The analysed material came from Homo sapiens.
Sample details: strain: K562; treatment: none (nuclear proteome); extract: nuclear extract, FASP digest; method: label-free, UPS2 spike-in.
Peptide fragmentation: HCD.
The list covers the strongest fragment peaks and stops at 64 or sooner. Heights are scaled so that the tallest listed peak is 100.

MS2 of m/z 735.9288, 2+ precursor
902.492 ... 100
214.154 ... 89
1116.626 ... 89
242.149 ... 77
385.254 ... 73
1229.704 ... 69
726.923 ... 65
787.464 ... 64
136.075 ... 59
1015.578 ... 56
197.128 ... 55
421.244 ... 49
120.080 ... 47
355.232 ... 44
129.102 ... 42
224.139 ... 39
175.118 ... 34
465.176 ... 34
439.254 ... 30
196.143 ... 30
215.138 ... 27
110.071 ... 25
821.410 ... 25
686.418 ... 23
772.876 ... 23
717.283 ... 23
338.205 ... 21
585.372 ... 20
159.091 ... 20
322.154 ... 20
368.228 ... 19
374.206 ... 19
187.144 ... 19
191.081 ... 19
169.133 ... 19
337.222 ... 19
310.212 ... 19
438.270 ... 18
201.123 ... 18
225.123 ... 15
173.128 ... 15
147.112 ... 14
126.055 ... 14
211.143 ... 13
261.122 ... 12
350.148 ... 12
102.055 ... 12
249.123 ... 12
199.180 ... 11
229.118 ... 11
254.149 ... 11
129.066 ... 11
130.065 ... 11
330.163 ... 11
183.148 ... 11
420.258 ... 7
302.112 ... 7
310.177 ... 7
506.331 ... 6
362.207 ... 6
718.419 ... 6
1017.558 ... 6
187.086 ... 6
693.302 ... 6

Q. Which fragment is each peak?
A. {"902.492": "y_8+", "214.154": "a_2+", "1116.626": "y_10+", "242.149": "b_2+", "385.254": "y_3+", "1229.704": "y_11+", "726.923": "p-H2O++", "787.464": "y_7+", "1015.578": "y_9+", "197.128": "internal LT-H2O", "355.232": "b_3+", "224.139": "b_2-H2O+", "175.118": "y_1+", "439.254": "b_4-NH3+", "215.138": "internal LT", "686.418": "y_6+", "338.205": "b_3-NH3+", "585.372": "y_5+", "368.228": "y_3-NH3+", "187.144": "internal LT-CO", "337.222": "b_3-H2O+", "438.270": "b_4-H2O+", "201.123": "internal SI", "225.123": "b_2-NH3+", "173.128": "internal SI-CO", "211.143": "internal IP", "229.118": "internal LD", "330.163": "internal TLD", "183.148": "internal IP-CO"}

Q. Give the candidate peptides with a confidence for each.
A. QLLTLDTTSIPLR
Probability: 0.99